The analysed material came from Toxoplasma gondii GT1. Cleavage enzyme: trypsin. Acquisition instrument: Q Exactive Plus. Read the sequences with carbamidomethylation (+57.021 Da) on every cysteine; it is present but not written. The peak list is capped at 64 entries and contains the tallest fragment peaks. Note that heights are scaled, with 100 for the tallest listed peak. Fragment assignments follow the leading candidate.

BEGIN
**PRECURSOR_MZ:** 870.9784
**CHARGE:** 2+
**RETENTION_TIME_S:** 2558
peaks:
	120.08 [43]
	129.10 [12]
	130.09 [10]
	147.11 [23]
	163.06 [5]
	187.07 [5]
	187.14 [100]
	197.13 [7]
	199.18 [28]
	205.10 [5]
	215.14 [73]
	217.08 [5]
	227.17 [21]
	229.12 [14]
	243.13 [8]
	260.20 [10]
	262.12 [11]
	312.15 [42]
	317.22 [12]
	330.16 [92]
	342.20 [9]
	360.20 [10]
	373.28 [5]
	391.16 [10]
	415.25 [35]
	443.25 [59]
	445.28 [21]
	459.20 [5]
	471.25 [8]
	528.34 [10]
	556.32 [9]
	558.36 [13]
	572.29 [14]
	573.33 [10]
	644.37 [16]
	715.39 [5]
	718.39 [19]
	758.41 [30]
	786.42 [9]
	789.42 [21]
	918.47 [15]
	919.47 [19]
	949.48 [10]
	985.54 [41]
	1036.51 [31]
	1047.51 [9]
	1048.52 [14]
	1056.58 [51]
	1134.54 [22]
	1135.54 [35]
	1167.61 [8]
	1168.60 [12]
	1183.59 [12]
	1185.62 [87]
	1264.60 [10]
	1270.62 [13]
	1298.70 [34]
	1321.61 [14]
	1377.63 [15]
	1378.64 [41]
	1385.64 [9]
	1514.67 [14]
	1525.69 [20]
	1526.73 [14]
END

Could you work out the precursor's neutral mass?
1739.942 Da, from (m/z − 1.00728) × 2.

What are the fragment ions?
y1 +K (147.11), y3 +AV (317.22), y5 +GA (445.28), y6 +Q (573.33), y7 +A (644.37), y8 +N (758.41), y10 +NL (985.54), y11 +A (1056.58), y12 +E (1185.62), y13 +I (1298.70), b2 +LT (215.14), b3 +D (330.16), b4 +L (443.25), y1-H2O (129.10), y1-NH3 (130.09), y12-H2O (1167.61), b2-H2O (197.13), b3-H2O (312.15), a2 (187.14), a4 (415.25), internal LI-CO (199.18), internal TD (217.08), internal LI (227.17), internal DL (229.12), internal IE (243.13), internal DLI (342.20)

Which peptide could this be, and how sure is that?
LTDLIEANLNAQGAAVK [firm, 99%]

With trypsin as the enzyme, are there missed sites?
Zero.